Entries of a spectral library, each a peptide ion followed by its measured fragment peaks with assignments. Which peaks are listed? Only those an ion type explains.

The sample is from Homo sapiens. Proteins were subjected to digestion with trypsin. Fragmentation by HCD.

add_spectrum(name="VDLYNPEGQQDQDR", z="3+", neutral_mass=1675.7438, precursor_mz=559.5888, mz_values=[101.0713, 102.0555, 136.0756, 175.1188, 186.0876, 187.1075, 199.1076, 215.1022, 227.1023, 229.1177, 249.1593, 277.1536, 278.1133, 284.1226, 290.1449, 322.1428, 328.1872, 391.1966, 401.1766, 412.1830, 418.2046, 506.2249, 528.2240, 533.2311, 536.7354, 588.2673, 605.2921, 644.2634, 661.2896, 789.3428, 829.3427, 846.3684, 975.4161, 1072.4661], intensity_values=[0.149, 0.162, 0.479, 0.482, 0.128, 0.181, 0.352, 0.272, 0.352, 0.114, 0.197, 0.101, 0.201, 0.123, 0.131, 0.099, 0.312, 0.108, 0.107, 0.114, 0.550, 0.110, 0.137, 0.513, 0.354, 0.110, 0.278, 0.210, 0.505, 0.140, 0.250, 1.000, 0.166, 0.201], ann=["Q immonium", "E immonium", "Y immonium", "y1", "int GQ", "a2", "int PE-CO", "b2", "int PE", "int DL", "int LY-CO", "int LY", "int YN", "int PEG", "y2", "y5-H2O^2", "b3", "int LYN", "y3-NH3", "int PEGQ", "y3", "int DLYN", "y9-NH3^2", "y4", "y9^2", "b5-NH3", "b5", "y5-NH3", "y5", "y6", "y7-NH3", "y7", "y8", "y9"])
ID confidence: very high

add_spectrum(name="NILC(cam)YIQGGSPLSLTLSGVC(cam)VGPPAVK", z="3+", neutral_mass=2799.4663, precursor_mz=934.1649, mz_values=[129.1020, 133.0430, 136.0756, 147.1122, 183.1493, 200.1391, 211.1444, 228.1339, 246.1284, 274.1211, 341.2181, 501.2462, 511.3233, 568.3442, 664.3107, 667.4193, 777.3953, 827.4457, 926.5139, 983.5314, 1070.5704, 1183.6501, 1284.7010], intensity_values=[0.204, 0.338, 0.233, 0.194, 0.166, 0.396, 0.140, 0.338, 0.158, 0.133, 0.240, 0.133, 1.000, 0.654, 0.169, 0.201, 0.281, 0.386, 0.165, 0.568, 0.615, 0.163, 0.186], ann=["y1-H2O", "C(cam) immonium", "Y immonium", "y1", "int PL-CO", "a2", "int PL", "b2", "int LC(cam)-CO", "int LC(cam)", "b3", "b4", "y5", "y6", "b5", "y7", "b6", "y8", "y9", "y10", "y11", "y12", "y13"])
ID confidence: very high

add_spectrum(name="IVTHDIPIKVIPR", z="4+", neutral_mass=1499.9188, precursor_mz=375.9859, mz_values=[110.0710, 173.1279, 175.1185, 183.1484, 185.1642, 201.1230, 211.1429, 213.1589, 239.1132, 253.0922, 255.1441, 272.1705, 306.7119, 354.1393, 366.1756, 385.2543, 396.5789, 411.7800, 430.2610, 453.2078, 463.2841, 467.2233, 484.3226, 525.8351, 566.2916, 594.3640, 612.4169, 644.8893, 679.3732, 725.4952, 776.4280, 822.5526], intensity_values=[0.146, 0.123, 0.136, 0.134, 0.266, 0.121, 0.084, 0.093, 0.150, 0.178, 0.113, 0.512, 0.178, 0.241, 0.140, 0.396, 0.442, 0.314, 0.462, 0.196, 0.242, 0.240, 1.000, 0.169, 0.341, 0.373, 0.617, 0.177, 0.126, 0.086, 0.089, 0.348], ann=["H immonium", "int VT-CO", "y1", "int IP-CO", "a2", "int VT", "int IP", "b2", "int TH", "int HD", "y2-NH3", "y2", "y5^2", "int THD", "int HDI", "y3", "y10^3", "y7^2", "y11^3", "int VTHD", "y12^3", "int THDI", "y4", "y9^2", "b5", "y10^2", "y5", "y11^2", "b6", "y6", "b7", "y7"])
ID confidence: very high

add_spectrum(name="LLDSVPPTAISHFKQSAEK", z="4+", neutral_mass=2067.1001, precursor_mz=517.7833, mz_values=[102.0555, 110.0717, 120.0811, 129.1025, 130.0865, 147.1129, 199.1807, 203.0664, 227.1757, 229.1183, 298.1394, 316.1504, 342.2023, 411.2253, 429.2330, 434.2240, 514.2764, 531.2725, 623.3328, 664.8519, 673.8585, 674.3613, 713.3776, 722.3837, 761.9041, 770.9106, 837.4474, 1061.5393], intensity_values=[0.135, 0.182, 0.443, 0.635, 0.143, 0.208, 1.000, 0.180, 0.294, 0.125, 0.141, 0.126, 0.105, 0.186, 0.098, 0.095, 0.754, 0.107, 0.264, 0.420, 0.177, 0.237, 0.176, 0.633, 0.509, 0.448, 0.145, 0.144], ann=["E immonium", "H immonium", "F immonium", "y1-H2O", "y1-NH3", "y1", "a2", "int DS", "b2", "int LD", "int LDS-H2O", "int LDS", "b3", "b4-H2O", "b4", "y4", "y14^3", "y9^2", "y11^2", "y12-H2O^2", "y12^2", "y12^2+i", "y13-H2O^2", "y13^2", "y14-H2O^2", "y14^2", "y7", "y9"])
ID confidence: very high